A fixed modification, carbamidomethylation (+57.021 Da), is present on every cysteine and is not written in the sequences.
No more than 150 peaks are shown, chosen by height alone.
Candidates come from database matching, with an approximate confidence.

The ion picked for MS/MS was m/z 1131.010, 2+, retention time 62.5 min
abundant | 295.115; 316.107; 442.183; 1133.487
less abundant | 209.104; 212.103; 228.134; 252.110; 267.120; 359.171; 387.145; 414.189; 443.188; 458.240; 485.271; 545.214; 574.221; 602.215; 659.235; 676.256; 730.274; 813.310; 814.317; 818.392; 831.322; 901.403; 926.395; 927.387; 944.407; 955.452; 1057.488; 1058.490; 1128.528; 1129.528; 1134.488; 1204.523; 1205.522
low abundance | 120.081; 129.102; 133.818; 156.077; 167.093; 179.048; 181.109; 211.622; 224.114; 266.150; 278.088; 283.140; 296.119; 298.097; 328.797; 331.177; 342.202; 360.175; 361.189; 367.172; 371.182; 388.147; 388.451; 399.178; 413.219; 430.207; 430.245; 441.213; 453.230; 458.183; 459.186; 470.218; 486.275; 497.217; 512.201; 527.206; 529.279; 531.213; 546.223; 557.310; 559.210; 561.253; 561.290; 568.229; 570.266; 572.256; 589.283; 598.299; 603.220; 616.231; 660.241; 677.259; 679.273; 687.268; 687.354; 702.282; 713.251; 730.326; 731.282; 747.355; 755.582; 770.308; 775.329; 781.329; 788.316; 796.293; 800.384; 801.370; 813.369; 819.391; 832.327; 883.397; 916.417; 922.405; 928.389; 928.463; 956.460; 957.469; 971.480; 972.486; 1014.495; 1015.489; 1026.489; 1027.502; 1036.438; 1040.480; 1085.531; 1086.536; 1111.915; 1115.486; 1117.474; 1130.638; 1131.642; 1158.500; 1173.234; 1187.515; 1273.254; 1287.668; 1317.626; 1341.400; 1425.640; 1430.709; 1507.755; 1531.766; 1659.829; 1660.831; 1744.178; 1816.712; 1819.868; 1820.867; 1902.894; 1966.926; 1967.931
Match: [Carbamyl]-GGHFCGATLIAPNFVMSAAHC
Conf.: 99%
Matched intensity: 68%
Neutral mass: 2260.005 Da
Peak assignments: 120.081 Imm-F; 179.048 y1; 181.109 int AH-CO; 209.104 int AH; 212.103 int PN; 267.120 a3; 283.140 int APN; 295.115 b3; 296.119 b3 isotope; 298.097 y2-H2O; 316.107 y2; 359.171 int PNF; 360.175 int PNF isotope; 361.189 int NFV; 367.172 int SAAH; 387.145 y3; 388.147 y3 isotope; 414.189 a4; 430.207 int APNF; 442.183 b4; 443.188 b4 isotope; 458.183 y4; 458.240 int PNFV; 459.186 y4 isotope; 527.206 y5-H2O; 545.214 y5; 574.221 a5; 589.283 int PNFVM; 602.215 b5; 603.220 b5 isotope; 659.235 b6; 660.241 b6 isotope; 676.256 y6; 677.259 y6 isotope; 702.282 a7; 730.274 b7; 731.282 b7 isotope; 775.329 y7; 813.310 b8-H2O; 814.317 b8-H2O isotope; 831.322 b8; 832.327 b8 isotope; 901.403 y17-H2O++; 916.417 a9; 922.405 y8; 926.395 b9-H2O; 944.407 b9; 1036.438 y9; 1057.488 b10; 1058.490 b10 isotope; 1115.486 y10-H2O; 1128.528 b11; 1129.528 b11 isotope; 1133.487 y10; 1134.488 y10 isotope; 1187.515 y11-NH3; 1204.523 y11; 1205.522 y11 isotope; 1317.626 y12; 1430.709 y13; 1966.926 y18; 1967.931 y18 isotope

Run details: The sample analysed here came from Homo sapiens. Experimental condition: clinical group: histologically normal; time: adult; material: monocytes; extract: basic reversed-phase peptide fractionation; method: basic reversed-phase fractionation, LTQ Orbitrap Elite; fraction: 05. Note that fragmentation was by HCD.